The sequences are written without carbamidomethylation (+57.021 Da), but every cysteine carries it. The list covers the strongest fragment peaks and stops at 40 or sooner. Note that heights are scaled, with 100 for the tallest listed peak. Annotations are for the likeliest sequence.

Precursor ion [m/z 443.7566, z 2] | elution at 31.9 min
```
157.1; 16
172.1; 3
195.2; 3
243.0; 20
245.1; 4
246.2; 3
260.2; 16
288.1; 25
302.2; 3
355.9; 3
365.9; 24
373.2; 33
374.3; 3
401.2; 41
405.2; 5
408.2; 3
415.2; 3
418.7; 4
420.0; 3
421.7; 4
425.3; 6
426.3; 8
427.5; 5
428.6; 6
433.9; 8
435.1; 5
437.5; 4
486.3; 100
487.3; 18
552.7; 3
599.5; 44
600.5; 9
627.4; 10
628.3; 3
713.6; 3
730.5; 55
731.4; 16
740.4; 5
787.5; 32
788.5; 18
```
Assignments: 486.3 (y4), 599.5 (y5), 730.5 (y6), 365.9 (y6++), 787.5 (y7), 157.1 (b2), 288.1 (b3), 401.2 (b4), 627.4 (b6), 740.4 (b7), 260.2 (y2 or a3), 487.3 (y4 isotope), 600.5 (y5 isotope), 628.3 (b6 isotope), 731.4 (y6 isotope), 788.5 (y7 isotope)
Suggested sequence: VGMLPELK (confident, 99%)
Monoisotopic mass: 885.4994 Da | Mass error: -0.8 ppm | Explained intensity: 75% | Bonds covered: 6 of 7 | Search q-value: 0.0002 | Protein: Uncharacterized protein (Tb07.29K4.740, Q57VQ9) | Protein positions: 201-208 | Protein's organism: Trypanosoma brucei | Precursor neutral mass: 885.499 Da

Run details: Organism of origin: Trypanosoma brucei brucei TREU927. Enzyme: trypsin. Spectrometer: LTQ Orbitrap Elite. Expect fragment mass errors of up to 0.5 m/z.